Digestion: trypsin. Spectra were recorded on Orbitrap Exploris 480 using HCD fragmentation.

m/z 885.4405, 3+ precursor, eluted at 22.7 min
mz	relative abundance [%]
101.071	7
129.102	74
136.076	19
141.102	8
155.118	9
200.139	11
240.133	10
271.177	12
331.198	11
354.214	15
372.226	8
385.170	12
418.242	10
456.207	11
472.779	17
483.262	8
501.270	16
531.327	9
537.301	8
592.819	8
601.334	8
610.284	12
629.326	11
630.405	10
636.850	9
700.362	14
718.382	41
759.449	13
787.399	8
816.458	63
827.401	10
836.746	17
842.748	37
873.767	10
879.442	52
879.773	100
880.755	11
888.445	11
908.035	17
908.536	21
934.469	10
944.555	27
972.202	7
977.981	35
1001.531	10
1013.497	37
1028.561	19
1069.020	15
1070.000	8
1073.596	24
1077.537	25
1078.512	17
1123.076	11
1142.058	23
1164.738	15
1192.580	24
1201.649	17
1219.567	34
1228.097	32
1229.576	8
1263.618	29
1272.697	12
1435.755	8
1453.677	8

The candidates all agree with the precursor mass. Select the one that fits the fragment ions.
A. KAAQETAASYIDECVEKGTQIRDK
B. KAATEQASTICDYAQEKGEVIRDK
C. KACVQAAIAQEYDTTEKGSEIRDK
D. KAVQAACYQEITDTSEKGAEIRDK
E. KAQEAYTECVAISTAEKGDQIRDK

B
b and y ions that find a matching peak: 11 for A, 36 for B, 5 for C, 5 for D and 5 for E.

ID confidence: very high
Ions assigned: 101.071 -> immonium Q, 129.102 -> y1-H2O, 136.076 -> immonium Y, 200.139 -> b2, 271.177 -> b3, 354.214 -> b4-H2O, 372.226 -> b4, 418.242 -> y3, 472.779 -> y8++, 483.262 -> b5-H2O, 501.270 -> b5, 531.327 -> y4, 537.301 -> y9++, 592.819 -> y10-NH3++, 601.334 -> y10++, 610.284 -> b12++, 629.326 -> b6, 630.405 -> y5, 636.850 -> y11++, 700.362 -> b7, 718.382 -> y12++, 759.449 -> y6, 787.399 -> b8, 816.458 -> y7, 827.401 -> y14++, 842.748 -> y23+++, 879.442 -> precursor-H2O+++, 879.773 -> precursor-NH3+++, 888.445 -> b9, 934.469 -> y16++, 944.555 -> y8, 977.981 -> y17++, 1001.531 -> b10, 1013.497 -> y18++, 1069.020 -> y19-NH3++, 1073.596 -> y9, 1077.537 -> y19++, 1142.058 -> y20++, 1192.580 -> y21++, 1201.649 -> y10, 1219.567 -> b12, 1228.097 -> y22++, 1263.618 -> y23++, 1272.697 -> y11, 1435.755 -> y12, 1453.677 -> b14